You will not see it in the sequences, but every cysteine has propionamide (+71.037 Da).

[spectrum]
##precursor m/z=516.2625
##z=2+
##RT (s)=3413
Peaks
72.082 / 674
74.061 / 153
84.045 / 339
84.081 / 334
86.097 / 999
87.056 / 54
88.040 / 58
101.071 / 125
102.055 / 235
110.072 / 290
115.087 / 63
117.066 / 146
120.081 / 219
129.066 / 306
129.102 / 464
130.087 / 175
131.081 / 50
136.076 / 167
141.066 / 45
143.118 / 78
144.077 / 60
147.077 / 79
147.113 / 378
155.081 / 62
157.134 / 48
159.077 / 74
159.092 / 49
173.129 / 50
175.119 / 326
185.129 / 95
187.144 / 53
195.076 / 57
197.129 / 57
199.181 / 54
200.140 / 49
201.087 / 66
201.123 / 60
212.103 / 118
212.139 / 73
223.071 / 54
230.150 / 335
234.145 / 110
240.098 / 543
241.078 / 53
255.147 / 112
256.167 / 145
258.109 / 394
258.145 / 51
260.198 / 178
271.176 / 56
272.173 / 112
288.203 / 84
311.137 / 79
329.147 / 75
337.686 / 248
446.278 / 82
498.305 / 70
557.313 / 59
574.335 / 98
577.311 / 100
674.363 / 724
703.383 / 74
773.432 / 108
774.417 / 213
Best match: EQAEQWLK
Assignment confidence: secure
Monoisotopic mass: 1030.5084 Da; Precursor error: +2.0 ppm; Backbone bonds with an ion: 6 of 7; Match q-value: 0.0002; Species: Homo sapiens; Stretches of unproven order: E1-Q2
Assigned peaks:
m/z 147.11: y1
m/z 260.20: y2
m/z 446.28: y3
m/z 574.34: y4
m/z 703.38: y5
m/z 774.42: y6
m/z 258.11: b2
m/z 329.15: b3
m/z 129.10: y1-H2O
m/z 130.09: y1-NH3
m/z 557.31: y4-NH3
m/z 240.10: b2-H2O
m/z 311.14: b3-H2O
m/z 102.06: a1
m/z 84.05: E-H2O immonium
m/z 84.08: K-NH3 immonium
m/z 86.10: L/I immonium
m/z 101.07: Q immonium
m/z 159.09: W immonium

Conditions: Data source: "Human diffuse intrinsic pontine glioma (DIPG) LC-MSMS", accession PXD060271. Source species: Homo sapiens. Proteolysis was carried out with trypsin. Mass spectrometer: Q Exactive HF. Fragmentation method: HCD.